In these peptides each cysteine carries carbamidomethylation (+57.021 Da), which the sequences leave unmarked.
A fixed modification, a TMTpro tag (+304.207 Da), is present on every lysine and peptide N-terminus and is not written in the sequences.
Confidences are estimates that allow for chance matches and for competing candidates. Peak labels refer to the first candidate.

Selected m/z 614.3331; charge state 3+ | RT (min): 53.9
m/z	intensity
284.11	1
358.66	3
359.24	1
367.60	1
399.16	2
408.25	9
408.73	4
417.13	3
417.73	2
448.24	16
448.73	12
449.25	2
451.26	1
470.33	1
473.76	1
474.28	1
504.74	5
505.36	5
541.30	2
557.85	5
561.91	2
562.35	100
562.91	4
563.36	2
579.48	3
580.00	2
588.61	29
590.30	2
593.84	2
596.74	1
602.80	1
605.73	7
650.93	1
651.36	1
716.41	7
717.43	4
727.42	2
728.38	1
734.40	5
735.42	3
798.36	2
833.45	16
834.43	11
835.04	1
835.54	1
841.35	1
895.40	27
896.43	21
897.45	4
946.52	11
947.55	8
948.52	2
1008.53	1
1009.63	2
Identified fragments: 448.24 -> y9++; 504.74 -> y10++; 541.30 -> y5+; 557.85 -> b9++; 562.35 -> a3+; 716.41 -> b5-H2O+; 717.43 -> b5-H2O+ M+1; 727.42 -> y7+; 728.38 -> y7+ M+1; 734.40 -> b5+; 735.42 -> b5+ M+1; 833.45 -> b6+; 834.43 -> b6+ M+1; 895.40 -> y9+; 946.52 -> b7+; 947.55 -> b7+ M+1
Candidates, best first:
  VADGSVLPADAAAHSR 99%
Chemical formula: C72[13C]7H130N22[15N]2O26 | Error: +0.6 ppm | Explained intensity: 61% | Cleavages seen: 5 of 15 | Protein match: Lysine--tRNA ligase (lysS, A0A291QD73) | Position in protein: 388-403 | Organism: Streptomyces formicae | Stretches of unproven order: V1-S5, P8-A9, D10-A11, A12-R16

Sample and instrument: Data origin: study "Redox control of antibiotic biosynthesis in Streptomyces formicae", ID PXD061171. Sample species: Streptomyces formicae. Experimental condition: material: whole-cell biomass; medium: SFM agar; time: 5 days growth. Digestion of the proteins employed trypsin. Measured on Orbitrap Eclipse (CID). Fragment tolerance: 0.5 m/z.